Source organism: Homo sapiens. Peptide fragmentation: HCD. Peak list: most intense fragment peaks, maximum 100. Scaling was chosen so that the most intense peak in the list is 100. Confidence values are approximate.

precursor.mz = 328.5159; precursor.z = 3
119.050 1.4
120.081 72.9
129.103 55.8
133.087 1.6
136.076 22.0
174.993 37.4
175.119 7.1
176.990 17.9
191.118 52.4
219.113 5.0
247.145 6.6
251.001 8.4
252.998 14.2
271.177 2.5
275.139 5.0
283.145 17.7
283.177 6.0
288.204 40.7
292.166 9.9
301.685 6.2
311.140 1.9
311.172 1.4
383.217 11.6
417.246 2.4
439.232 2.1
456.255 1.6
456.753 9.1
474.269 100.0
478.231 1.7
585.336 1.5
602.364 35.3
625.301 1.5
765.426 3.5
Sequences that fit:
1. AFYKGELR, 0.99
Chemical formula: C46H70N12O12 | Bonds covered: 7 of 7 | Organism: Homo sapiens | Observed mass: 982.526 Da | Order not shown by the fragments: none
Explained peaks: {"120.081": "imm(F)", "136.076": "imm(Y)", "175.119": "y1", "191.118": "a2", "219.113": "b2", "271.177": "y2-NH3", "283.145": "int. FY-CO", "288.204": "y2", "292.166": "int. YK", "301.685": "y5^2+", "311.140": "int. FY", "383.217": "y6^2+", "417.246": "y3", "439.232": "int. FYK", "456.255": "y4-H2O", "456.753": "y7^2+", "474.269": "y4", "478.231": "int. YKGE", "585.336": "y5-NH3", "602.364": "y5", "765.426": "y6"}